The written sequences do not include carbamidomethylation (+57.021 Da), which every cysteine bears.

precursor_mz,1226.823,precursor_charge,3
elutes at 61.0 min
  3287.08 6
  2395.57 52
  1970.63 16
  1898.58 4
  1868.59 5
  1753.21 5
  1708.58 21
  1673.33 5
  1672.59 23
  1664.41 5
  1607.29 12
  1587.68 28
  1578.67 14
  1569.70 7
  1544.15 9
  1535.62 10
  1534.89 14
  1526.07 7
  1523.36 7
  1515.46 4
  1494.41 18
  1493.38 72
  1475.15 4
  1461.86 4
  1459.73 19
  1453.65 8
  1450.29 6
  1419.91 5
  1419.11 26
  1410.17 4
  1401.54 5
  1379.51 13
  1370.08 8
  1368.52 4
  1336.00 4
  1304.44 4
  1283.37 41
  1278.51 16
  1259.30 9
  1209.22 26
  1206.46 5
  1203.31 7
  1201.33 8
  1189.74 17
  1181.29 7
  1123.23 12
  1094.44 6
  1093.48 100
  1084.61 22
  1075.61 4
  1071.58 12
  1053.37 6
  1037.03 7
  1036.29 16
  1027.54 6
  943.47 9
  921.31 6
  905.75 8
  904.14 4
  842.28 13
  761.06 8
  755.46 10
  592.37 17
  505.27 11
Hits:
1) VYEIGAQCSDCPINTCCGSSCGMQTSYSGLCR - 0.99
Chemical formula: C144H228N44O55S7; Intensity explained: 85%; Backbone bonds with an ion: 18 of 31; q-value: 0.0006; Observed mass: 3677.447 Da
Fragment assignments: 505.27 (y4 or b4), 592.37 (y5), 755.46 (y6), 761.06 (b7), 842.28 (y7), 904.14 (b8-NH3), 905.75 (y16++), 921.31 (b8), 943.47 (y8), 1027.54 (y18-H2O++), 1036.29 (y18++), 1053.37 (y9-H2O), 1071.58 (y9), 1084.61 (y19-H2O++ or y19-NH3++), 1093.48 (y19++), 1123.23 (b10), 1189.74 (y21-H2O++ or y21-NH3++), 1201.33 (b21-H2O++), 1259.30 (y11), 1278.51 (y22++), 1283.37 (b11), 1304.44 (b23++), 1336.00 (y23++), 1368.52 (b24++), 1379.51 (y24++), 1401.54 (y12-H2O), 1410.17 (b25-H2O++), 1419.11 (b25++), 1450.29 (y25-H2O++), 1453.65 (b26-H2O++), 1459.73 (y25++), 1493.38 (b13), 1494.41 (b13 M+1), 1523.36 (y26++), 1534.89 (b27-H2O++), 1544.15 (b27++), 1578.67 (b28-H2O++ or y28-H2O++), 1587.68 (y28++ or b28++), 1607.29 (b29-H2O++ or b14), 1672.59 (b30++), 1708.58 (b15 or y30++), 1868.59 (b16), 1970.63 (y17), 2395.57 (y21), 3287.08 (y29)

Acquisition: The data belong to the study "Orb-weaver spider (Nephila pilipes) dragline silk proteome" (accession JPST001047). organism=Nephila pilipes. Sample details: material: dragline silk. The proteins had been digested by trypsin. The measurements were made on LTQ Orbitrap. Fragment tolerance: 0.5 m/z.